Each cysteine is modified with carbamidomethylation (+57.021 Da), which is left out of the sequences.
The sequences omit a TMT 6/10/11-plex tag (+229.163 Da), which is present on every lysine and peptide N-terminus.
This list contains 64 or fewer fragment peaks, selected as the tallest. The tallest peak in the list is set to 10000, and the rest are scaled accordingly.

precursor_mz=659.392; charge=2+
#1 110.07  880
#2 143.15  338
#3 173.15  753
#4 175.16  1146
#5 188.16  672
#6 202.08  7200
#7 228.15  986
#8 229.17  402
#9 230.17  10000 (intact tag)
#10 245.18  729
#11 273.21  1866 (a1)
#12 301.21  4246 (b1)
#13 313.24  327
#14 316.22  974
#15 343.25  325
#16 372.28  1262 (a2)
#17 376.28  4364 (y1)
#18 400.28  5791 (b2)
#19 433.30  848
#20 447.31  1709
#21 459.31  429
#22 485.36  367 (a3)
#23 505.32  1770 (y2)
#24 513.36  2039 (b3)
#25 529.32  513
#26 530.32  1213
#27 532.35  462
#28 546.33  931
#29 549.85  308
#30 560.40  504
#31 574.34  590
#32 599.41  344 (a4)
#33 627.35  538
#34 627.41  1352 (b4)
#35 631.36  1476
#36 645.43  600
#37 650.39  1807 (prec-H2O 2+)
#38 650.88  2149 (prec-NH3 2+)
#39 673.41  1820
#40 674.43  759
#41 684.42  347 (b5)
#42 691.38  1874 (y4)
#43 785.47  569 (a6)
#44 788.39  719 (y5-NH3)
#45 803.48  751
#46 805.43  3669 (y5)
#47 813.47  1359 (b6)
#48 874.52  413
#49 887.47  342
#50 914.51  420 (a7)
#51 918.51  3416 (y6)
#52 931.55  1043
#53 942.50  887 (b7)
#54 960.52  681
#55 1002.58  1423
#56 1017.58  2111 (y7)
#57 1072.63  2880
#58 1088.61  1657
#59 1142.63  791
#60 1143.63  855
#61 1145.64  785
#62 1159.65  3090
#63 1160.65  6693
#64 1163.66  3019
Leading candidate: AVINGEEK - 99%
PTMs: only the fixed ones | Molecular formula: C52[13C]8H102N12[15N]2O18 | Theoretical neutral mass: 1316.7706 Da | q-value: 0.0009 | Peptide ends: one end was not made by the enzyme | Residues whose order the peaks leave open: none

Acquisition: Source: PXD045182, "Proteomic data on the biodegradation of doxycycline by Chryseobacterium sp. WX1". The sample material stems from Chryseobacterium sp. P567. Recorded for this sample: strain: WX1; material: cells; time: 24 h; medium: doxycycline degradation medium. Protein digestion was performed with trypsin. Instrument and fragmentation method: Orbitrap Exploris 480, HCD.